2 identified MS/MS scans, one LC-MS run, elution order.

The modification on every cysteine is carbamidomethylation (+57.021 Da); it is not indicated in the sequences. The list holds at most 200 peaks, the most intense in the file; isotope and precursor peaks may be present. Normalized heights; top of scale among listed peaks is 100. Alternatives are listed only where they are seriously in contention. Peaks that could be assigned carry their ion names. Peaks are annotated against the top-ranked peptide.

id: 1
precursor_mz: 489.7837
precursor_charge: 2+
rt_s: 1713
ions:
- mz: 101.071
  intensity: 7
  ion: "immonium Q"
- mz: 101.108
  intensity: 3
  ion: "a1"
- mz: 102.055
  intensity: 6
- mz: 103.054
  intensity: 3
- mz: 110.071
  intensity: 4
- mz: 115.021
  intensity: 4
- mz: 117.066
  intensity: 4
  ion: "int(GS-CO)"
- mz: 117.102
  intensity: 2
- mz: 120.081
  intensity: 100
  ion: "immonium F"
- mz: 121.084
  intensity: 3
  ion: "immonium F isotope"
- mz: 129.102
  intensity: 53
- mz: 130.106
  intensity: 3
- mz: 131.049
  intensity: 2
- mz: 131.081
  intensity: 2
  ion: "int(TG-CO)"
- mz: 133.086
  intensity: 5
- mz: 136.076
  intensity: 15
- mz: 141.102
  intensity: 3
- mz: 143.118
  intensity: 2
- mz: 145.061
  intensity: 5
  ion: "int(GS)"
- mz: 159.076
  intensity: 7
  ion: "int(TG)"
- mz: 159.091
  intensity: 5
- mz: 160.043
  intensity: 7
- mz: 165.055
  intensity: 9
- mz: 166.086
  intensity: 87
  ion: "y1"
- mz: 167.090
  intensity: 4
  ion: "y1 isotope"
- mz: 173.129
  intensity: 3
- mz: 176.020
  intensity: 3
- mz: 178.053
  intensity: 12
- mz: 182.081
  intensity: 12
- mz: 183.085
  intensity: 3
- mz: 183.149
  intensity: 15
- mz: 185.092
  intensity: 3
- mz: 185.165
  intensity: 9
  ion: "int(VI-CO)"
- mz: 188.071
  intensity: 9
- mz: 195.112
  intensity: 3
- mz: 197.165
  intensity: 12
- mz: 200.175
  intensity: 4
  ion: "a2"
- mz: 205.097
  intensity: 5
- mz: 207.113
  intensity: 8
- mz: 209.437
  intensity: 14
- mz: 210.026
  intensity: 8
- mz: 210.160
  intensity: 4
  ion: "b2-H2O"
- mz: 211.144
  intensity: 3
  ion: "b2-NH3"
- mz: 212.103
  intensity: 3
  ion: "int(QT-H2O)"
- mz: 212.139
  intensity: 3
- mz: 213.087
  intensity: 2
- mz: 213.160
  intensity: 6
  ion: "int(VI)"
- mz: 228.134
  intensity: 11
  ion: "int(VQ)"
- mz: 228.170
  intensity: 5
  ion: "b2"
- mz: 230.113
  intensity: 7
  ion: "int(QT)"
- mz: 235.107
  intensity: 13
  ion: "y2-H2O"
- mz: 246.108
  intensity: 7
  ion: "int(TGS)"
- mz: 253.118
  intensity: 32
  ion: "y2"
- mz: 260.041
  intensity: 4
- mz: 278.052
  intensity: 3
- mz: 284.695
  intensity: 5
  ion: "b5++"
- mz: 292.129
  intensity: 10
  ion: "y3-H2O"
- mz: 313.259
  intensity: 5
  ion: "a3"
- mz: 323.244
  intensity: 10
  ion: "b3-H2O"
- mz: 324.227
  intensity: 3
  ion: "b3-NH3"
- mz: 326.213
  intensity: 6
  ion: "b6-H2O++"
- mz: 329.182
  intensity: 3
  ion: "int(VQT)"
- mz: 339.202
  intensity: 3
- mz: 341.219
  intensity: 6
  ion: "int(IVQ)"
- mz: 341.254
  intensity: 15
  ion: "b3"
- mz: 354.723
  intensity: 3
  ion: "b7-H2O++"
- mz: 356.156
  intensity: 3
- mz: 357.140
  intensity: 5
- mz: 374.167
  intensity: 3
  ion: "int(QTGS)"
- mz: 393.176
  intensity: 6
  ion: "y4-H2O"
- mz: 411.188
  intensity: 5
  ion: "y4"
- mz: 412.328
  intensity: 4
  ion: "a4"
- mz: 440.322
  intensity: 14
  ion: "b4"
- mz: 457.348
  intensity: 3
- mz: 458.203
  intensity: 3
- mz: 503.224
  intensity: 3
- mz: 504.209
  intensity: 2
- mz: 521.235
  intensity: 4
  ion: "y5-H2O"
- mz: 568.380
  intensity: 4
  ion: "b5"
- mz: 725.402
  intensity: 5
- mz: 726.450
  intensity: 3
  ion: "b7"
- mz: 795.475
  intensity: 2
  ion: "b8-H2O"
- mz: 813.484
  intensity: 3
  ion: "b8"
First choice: KVIVQTGSF
Certainty: high, 99%
Elemental formula: C45H75N11O13
Share of listed intensity explained: 62%
Measured neutral mass: 977.553 Da

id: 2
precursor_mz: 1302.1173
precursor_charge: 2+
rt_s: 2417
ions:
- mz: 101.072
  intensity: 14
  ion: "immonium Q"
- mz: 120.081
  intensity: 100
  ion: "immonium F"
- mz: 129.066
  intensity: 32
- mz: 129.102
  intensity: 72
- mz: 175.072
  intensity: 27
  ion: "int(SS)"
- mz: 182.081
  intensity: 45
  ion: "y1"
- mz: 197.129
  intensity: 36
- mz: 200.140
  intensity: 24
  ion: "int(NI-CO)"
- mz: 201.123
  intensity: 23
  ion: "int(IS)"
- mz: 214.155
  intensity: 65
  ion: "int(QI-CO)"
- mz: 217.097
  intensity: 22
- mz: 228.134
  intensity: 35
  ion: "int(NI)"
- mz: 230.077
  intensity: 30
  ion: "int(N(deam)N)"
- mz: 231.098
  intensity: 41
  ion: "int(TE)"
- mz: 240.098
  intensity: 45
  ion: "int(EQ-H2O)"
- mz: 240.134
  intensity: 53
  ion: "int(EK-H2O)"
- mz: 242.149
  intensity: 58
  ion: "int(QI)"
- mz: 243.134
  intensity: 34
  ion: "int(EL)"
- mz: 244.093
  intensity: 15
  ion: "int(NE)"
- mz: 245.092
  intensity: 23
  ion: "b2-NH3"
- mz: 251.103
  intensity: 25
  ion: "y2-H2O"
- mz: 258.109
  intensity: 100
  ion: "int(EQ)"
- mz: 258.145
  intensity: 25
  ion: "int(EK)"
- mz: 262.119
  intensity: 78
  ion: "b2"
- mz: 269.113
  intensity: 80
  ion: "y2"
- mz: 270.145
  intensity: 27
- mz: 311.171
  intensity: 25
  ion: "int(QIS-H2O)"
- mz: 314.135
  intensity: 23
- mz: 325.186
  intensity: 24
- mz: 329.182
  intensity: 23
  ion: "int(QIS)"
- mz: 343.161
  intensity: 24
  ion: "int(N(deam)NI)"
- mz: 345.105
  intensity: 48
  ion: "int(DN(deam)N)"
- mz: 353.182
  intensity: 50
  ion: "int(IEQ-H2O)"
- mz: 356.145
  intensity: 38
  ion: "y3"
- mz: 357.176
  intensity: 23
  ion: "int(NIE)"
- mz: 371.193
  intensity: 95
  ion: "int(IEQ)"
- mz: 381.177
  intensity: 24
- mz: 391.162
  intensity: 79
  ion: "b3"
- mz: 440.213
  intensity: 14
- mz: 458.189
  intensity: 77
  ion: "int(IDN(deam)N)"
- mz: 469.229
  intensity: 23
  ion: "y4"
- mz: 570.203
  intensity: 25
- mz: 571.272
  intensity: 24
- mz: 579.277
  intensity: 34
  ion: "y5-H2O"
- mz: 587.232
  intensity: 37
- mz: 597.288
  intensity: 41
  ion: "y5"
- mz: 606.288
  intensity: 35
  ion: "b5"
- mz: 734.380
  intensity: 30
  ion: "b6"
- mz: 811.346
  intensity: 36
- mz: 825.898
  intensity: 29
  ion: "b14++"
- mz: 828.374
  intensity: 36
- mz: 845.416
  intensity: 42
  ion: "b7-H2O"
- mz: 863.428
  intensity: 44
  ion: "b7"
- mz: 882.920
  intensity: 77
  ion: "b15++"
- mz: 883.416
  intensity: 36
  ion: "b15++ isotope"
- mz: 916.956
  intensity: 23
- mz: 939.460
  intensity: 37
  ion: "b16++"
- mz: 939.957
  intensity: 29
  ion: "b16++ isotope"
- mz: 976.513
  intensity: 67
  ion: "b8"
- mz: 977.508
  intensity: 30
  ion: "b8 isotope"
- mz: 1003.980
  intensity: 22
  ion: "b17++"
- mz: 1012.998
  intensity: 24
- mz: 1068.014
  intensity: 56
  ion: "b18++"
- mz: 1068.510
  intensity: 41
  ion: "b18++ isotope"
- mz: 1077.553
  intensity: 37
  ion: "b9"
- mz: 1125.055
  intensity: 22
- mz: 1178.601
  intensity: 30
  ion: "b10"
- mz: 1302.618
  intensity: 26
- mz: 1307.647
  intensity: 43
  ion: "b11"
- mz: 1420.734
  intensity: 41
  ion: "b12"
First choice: FNEKSKELTTEIDN(deam)NIEQISSY
Certainty: fairly high, 90%
Also possible: FNEKSKELTTEIDNN(deam)IEQISSY - very low, 5%
The doubt is over which residue is modified.
Elemental formula: C112H175N27O44
Share of listed intensity explained: 81%
Protein: Keratin, type I cytoskeletal 10 (KRT10, P13645)
Measured neutral mass: 2602.220 Da

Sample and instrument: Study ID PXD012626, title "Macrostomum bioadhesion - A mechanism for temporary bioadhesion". This sample is of Macrostomum lignano origin. The sample: strain: DV1; material: adhesive footprints. Cleavage enzyme: chymotrypsin. The fragmentation method was HCD, and the measurements were made on Q Exactive.